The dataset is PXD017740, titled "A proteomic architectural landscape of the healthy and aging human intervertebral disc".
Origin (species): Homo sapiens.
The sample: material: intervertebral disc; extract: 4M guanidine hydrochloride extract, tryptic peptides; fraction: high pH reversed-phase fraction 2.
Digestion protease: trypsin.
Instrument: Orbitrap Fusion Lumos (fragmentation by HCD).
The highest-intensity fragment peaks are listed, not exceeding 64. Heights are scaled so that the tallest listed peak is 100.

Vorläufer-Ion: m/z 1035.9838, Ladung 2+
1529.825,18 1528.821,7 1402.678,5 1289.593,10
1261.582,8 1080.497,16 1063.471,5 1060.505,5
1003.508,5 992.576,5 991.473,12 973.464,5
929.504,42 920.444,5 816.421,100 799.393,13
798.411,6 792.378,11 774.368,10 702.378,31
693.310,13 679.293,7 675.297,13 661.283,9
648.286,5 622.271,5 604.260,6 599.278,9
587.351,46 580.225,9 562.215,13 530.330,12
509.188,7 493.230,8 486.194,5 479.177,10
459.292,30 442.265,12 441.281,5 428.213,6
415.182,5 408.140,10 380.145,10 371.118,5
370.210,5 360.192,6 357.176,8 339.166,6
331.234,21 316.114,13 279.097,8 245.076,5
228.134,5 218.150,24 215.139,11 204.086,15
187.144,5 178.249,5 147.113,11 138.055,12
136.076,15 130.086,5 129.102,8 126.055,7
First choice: LTYDEAVQAC[+47.9847]LNDGAQIAK
Confidence: 90%
Monoisotopic mass: 2069.9575 Da
Error: -2.2 ppm
Share of listed intensity explained: 78%
Cleavages seen: 16 of 18
Protein match: Hyaluronan and proteoglycan link protein 1 (HAPLN1, P10915)
Organism: Homo sapiens
Precursor neutral mass: 2069.953 Da
Residues whose order the peaks leave open: L1-T2, Y3-D4
Fragment ions: 129.102: y1-H2O, 130.086: y1-NH3, 136.076: imm. Y, 147.113: y1, 187.144: a2, 215.139: b2, 218.150: y2, 228.134: int VQ, 245.076: int DE, 279.097: int YD, 316.114: int DEA, 331.234: y3, 360.192: b3-H2O, 370.210: int AVQA, 380.145: int TYD, 408.140: int YDE, 415.182: int DEAV, 428.213: int EAVQ, 441.281: y4-H2O, 442.265: y4-NH3, 459.292: y4, 479.177: int YDEA, 493.230: b4, 509.188: int TYDE, 530.330: y5, 587.351: y6, 604.260: b5-H2O, 622.271: b5, 675.297: b6-H2O, 693.310: b6, 702.378: y7, 774.368: b7-H2O, 792.378: b7, 798.411: y8-H2O, 799.393: y8-NH3, 816.421: y8, 920.444: b8, 929.504: y9, 973.464: b9-H2O, 991.473: b9, 1063.471: y10-NH3, 1080.497: y10, 1261.582: y12-H2O